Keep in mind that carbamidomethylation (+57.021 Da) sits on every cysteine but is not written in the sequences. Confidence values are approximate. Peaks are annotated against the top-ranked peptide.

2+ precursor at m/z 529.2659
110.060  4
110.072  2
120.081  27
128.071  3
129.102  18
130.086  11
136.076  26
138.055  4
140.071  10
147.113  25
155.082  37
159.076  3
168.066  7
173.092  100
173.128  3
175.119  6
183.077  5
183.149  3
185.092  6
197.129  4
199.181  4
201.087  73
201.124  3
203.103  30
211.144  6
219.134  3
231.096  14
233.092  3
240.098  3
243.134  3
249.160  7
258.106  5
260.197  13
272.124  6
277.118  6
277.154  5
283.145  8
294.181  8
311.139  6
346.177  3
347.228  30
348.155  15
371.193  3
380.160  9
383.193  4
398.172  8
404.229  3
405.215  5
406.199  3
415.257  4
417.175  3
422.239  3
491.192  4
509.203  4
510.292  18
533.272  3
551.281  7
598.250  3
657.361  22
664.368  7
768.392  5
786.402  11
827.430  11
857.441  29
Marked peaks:
147.113 y(1)
260.197 y(2)
347.228 y(3)
510.292 y(4)
657.361 y(5)
786.402 y(6)
857.441 y(7)
201.087 b(2)
272.124 b(3)
129.102 y(1)-H2O
130.086 y(1)-NH3
768.392 y(6)-H2O
183.077 b(2)-H2O
173.092 a(2)
173.128 internal-SL-CO
201.124 internal-SL
277.118 internal-EF
283.145 internal-FY-CO
311.139 internal-FY
348.155 internal-AEF
380.160 internal-FYS-H2O
398.172 internal-FYS
120.081 immonium F
136.076 immonium Y
Best candidate: AEAEFYSLK
P(correct): 99%
Calculated mass: 1056.5128 Da
Precursor error: +4.2 ppm
Backbone bonds with an ion: 7 of 8
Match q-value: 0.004
Protein: Erlin-2 (LOC118271653, A0A2H1WGN6)
Location: 258-266
Protein's organism: Spodoptera frugiperda
Observed mass: 1056.517 Da

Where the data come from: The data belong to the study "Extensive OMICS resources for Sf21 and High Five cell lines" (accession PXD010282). Species in the dataset: Spodoptera frugiperda and Trichoplusia ni. The protease here was trypsin. The peak lists were processed by MaxQuant, which moves fragments of known charge to their 1+ m/z.